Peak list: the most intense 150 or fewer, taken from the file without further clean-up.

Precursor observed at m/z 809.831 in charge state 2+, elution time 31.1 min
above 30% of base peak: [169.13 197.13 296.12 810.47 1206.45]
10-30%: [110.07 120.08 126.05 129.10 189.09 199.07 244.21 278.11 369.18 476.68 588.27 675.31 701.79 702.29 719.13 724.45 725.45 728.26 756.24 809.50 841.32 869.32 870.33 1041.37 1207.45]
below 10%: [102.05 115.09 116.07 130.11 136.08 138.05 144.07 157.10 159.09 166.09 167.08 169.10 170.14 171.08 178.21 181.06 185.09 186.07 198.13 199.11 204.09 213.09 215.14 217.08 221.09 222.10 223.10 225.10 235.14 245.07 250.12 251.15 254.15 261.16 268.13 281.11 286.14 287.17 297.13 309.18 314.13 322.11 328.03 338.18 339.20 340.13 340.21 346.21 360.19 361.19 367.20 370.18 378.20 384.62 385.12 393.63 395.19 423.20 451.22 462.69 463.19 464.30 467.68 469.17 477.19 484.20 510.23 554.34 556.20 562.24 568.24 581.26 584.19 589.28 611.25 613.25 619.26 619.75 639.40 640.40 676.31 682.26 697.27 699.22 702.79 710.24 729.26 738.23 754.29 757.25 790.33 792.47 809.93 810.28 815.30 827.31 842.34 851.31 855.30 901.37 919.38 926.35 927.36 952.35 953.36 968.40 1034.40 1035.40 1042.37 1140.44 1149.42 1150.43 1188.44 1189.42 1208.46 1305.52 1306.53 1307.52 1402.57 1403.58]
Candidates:
- ESPVGDDEDSHLGDF: 99%
Modifications: none
Chemical formula: C67H95N17O30
Calculated monoisotopic mass: 1617.6431 Da
Share of listed intensity explained: 34%
Protein: Uncharacterized protein LOC103515598 (LOC103515598, A0A1S4EJ95)
Position in protein: 192-206
Residues the ladder does not order: E1-S2, L12-G13
Annotated peaks:
ion	m/z
a1	102.05
immonium H	110.07
immonium F	120.08
y1	166.09
a2	189.09
b2-H2O	199.07
b2	217.08
internal PVG	254.15
y2	281.11
a3	286.14
b3-H2O	296.12
b3-H2O 13C	297.13
b3	314.13
internal DSH-H2O	322.11
internal SHL	338.18
internal DSH	340.13
internal PVGD	369.18
internal PVGD 13C	370.18
b4-H2O	395.19
internal HLGD	423.20
y4	451.22
internal EDSH	469.17
internal PVGDD	484.20
y5	588.27
y5 13C	589.28
y6	675.31
y6 13C	676.31
b7-H2O	682.26
y13^2	701.79
y13^2 13C	702.29
y13^2 13C2	702.79
y7	790.33
y8-H2O	901.37
y8	919.38
y9	1034.40
y9 13C	1035.40
y10	1149.42
y11-H2O	1188.44
y11	1206.45
y11 13C	1207.45
y11 13C2	1208.46
y12	1305.52
y13	1402.57
y13 13C	1403.58

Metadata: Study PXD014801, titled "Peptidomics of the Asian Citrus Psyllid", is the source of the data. This one is from Diaphorina citri. Peptides extracted with phenol, chloroform/methanol or TCA/acetone methods, separated by centrifugal ultrafiltration, desalted, and analysed by high-resolution LC-MS/MS on an Orbitrap Fusion Lumos. Prep note: protease digestion skipped. MS instrument: Orbitrap Fusion Lumos.